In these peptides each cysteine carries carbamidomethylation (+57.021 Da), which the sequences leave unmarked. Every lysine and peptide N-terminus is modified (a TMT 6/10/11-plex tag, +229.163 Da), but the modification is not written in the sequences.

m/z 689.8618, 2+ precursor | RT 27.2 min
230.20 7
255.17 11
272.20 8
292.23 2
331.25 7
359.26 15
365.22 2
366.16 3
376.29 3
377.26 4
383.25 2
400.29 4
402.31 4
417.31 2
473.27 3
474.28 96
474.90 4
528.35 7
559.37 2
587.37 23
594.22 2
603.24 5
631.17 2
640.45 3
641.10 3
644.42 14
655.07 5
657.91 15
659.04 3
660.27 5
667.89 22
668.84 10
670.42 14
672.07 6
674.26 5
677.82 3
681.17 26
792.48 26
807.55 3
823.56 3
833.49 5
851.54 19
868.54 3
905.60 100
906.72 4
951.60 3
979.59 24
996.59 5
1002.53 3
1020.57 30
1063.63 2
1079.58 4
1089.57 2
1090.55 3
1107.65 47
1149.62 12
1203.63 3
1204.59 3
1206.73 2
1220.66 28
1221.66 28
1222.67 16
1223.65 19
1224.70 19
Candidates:
* EDITYQQPR	0.99
Monoisotopic mass: 1377.7091 Da
Precursor error: -0.1 ppm
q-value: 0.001
Protein: Alpha-ketoglutarate-dependent dioxygenase alkB homolog 3 (ALKBH3, Q96Q83)
Observed mass: 1377.709 Da
Labelled peaks: 255.17 -> y2-NH3 | 272.20 -> y2 | 331.25 -> a1 | 359.26 -> b1 | 383.25 -> y3-NH3 | 400.29 -> y3 | 474.28 -> b2 | 528.35 -> y4 | 559.37 -> a3 | 587.37 -> b3 | 670.42 -> b4-H2O | 681.17 -> precursor-H2O^2 | 792.48 -> y6 | 833.49 -> b5-H2O | 851.54 -> b5 | 905.60 -> y7 | 906.72 -> y7 M+1 | 951.60 -> a6 | 979.59 -> b6 | 1002.53 -> y8-H2O | 1020.57 -> y8 | 1079.58 -> a7 | 1089.57 -> b7-H2O | 1090.55 -> b7-NH3 | 1107.65 -> b7 | 1204.59 -> b8

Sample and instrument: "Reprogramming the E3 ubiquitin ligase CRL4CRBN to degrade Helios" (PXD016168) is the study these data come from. The biological material was derived from Homo sapiens. The digesting enzyme was trypsin. Instrument and fragmentation method: Orbitrap Fusion Lumos, CID. Fragments were measured at unit resolution, so match them within 0.5 m/z.